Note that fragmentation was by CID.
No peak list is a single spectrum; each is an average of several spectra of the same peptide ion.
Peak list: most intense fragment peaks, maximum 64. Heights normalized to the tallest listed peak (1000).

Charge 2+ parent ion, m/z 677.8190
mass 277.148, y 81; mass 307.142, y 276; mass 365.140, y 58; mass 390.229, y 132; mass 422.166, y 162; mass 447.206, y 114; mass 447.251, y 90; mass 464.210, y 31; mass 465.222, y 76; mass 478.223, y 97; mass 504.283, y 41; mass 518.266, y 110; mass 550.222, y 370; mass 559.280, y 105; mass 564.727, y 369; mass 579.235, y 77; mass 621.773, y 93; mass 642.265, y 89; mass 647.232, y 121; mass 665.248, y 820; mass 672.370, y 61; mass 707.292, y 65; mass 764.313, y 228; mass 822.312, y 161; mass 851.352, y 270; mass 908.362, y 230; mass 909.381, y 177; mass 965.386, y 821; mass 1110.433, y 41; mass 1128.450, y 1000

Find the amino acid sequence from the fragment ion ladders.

The neutral mass is 1353.623 Da for the 2+ precursor at m/z 677.8190.

y-ion series, C-terminus onward, starting at 19.018 (water plus a proton):
y 307.142: +288.124 = a gap that this step does not resolve
y 422.166: +115.024 = maybe D
y 550.222: +128.056 = possibly Q, or A + G (order not shown)
y 665.248: +115.026 = maybe D
y 764.313: +99.065 = V
y 851.352: +87.039 = S
y 908.362: +57.010 = G
y 965.386: +57.024 = G
y 1128.450: +163.064 = Y
Delta mass, final y ion to intact peptide (MH+): 226.18 = maybe L/I + L/I

b ladder as read from the N-terminus, with a proton (1.007) as the base:
b 390.229: +389.222 = a gap that this step does not resolve
b 447.251: +57.022 = G
b 504.283: +57.032 = G

So far the sequence reads (226.18 Da)YGGSV(115.026 Da)(128.056 Da)(115.024 Da)(288.124 Da), with masses in place of the unread parts.

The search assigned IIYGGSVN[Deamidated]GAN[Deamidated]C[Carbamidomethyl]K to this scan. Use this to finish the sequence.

Gap 226.18 -> II (226.168)
Gap 115.026 -> N[Deamidated] (115.027)
Gap 128.056 -> GA (128.059)
Gap 115.024 -> N[Deamidated] (115.027)
Gap 288.124 -> C[Carbamidomethyl]K (288.126)
Calculated mass 1353.623 Da; observed 1353.623 Da.

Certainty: 0.99
Peak labels: {"307.142": "y(2)", "422.166": "y(3)", "550.222": "y(5)", "665.248": "y(6)", "764.313": "y(7)", "851.352": "y(8)", "908.362": "y(9)", "965.386": "y(10)", "1128.450": "y(11)", "564.727": "y(11)^2", "390.229": "b(3)", "447.251": "b(4)", "504.283": "b(5)", "1110.433": "y(11)-H2O", "672.370": "b(7)-H2O", "277.148": "int IY", "365.140": "int YGGS", "909.381": "y(9)+i"}